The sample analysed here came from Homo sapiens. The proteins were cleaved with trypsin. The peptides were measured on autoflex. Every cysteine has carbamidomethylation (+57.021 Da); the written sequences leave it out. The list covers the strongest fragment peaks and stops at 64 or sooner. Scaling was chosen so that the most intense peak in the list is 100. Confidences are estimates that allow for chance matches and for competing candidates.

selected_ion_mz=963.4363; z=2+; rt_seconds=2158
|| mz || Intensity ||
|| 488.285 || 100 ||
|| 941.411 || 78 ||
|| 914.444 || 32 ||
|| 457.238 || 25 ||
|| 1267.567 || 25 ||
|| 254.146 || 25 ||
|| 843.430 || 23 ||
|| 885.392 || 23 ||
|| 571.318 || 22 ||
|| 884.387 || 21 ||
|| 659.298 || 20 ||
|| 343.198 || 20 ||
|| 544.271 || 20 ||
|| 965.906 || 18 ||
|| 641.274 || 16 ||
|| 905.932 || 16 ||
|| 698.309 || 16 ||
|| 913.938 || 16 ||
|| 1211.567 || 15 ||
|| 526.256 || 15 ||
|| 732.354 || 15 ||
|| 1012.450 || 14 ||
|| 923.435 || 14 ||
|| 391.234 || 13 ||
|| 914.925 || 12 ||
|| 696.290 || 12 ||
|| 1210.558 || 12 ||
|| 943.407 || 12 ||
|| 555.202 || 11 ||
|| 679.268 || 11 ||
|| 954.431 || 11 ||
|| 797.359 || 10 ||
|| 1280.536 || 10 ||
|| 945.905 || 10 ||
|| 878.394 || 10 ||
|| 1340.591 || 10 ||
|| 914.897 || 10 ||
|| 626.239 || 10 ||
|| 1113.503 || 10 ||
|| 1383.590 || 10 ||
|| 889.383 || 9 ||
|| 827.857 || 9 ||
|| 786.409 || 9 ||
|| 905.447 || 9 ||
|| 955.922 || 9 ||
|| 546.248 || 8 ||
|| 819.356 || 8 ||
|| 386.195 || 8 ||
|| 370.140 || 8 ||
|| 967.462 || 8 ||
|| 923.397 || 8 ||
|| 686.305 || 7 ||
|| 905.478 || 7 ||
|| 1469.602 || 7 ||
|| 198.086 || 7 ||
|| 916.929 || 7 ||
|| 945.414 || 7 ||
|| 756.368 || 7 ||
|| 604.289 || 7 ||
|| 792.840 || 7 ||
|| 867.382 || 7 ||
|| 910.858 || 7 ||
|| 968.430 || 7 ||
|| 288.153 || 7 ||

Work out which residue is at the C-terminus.
It is lysine (K).

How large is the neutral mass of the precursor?
The value is 1924.858 Da, the product of (m/z − 1.00728) and 2.

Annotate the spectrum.
y3 +PFK 391.234 | y4 +P 488.285 | y6 +QT(ph) 797.359 | y7 +S 884.387 | y8 +G 941.411 | y9 +A 1012.450 | y10 +T 1113.503 | y11 +P 1210.558 | y12 +G 1267.567 | y16^2+ 827.857 | b4 343.198 | b5 +N 457.238 | b6 +S 544.271 | b7 +D 659.298 | y5-98 571.318 | y7-98 786.409 | y8-98 843.430 | y8-18 923.397 | b3-18 254.146 | b6-18 526.256 | b8-18 698.309 | b11-17 968.430 | b15-98 1340.591 | precursor-98^2+ 914.444 | precursor-18^2+ 954.431 | y7 isotope 885.392 | y11 isotope 1211.567

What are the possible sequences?
* ASIANSDGPTAGSQT(ph)PPFK | 0.98

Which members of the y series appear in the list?
y3, y4, y6, y7, y8, y9, y10, y11, y12 and y16.